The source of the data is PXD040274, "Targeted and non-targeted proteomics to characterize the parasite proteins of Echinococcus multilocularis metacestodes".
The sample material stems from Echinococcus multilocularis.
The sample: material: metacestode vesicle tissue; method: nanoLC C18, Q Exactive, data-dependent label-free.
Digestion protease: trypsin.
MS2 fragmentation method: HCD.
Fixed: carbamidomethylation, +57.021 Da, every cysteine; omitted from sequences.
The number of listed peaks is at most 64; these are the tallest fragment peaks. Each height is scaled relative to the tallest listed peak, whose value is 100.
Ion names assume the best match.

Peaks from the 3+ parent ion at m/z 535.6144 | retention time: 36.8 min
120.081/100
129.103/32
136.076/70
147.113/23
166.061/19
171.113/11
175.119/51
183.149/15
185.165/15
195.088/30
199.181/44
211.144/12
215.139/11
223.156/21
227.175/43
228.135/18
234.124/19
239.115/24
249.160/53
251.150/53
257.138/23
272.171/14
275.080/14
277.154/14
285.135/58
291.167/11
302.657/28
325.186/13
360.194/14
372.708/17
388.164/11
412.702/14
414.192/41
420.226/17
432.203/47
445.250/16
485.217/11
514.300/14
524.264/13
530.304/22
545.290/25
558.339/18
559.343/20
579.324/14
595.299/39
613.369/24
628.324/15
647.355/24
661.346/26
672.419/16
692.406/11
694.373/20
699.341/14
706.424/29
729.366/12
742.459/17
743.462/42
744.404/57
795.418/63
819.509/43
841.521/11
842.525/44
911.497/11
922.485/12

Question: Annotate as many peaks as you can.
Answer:
  147.113 y_1
  420.226 y_3
  647.355 y_5
  744.404 y_6
  372.708 y_6^2
  285.135 b_2
  432.203 b_3
  545.290 b_4
  129.103 y_1-H2O
  414.192 b_3-H2O
  628.324 b_5-H2O
  729.366 b_6-H2O
  257.138 a_2
  325.186 int NPL
  388.164 int LNC
  485.217 int PLNC
  120.081 imm(F)

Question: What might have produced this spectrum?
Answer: HFFITTNPLNCLK
Posterior probability: 0.99
Close rivals: -
Further peaks fit a co-eluting peptide: ILVALLAAQR/2 at m/z 534.35, with y_1 175.119, b_2 227.175, y_4 445.250, y_5 558.339, y_7 742.459, y_8 841.521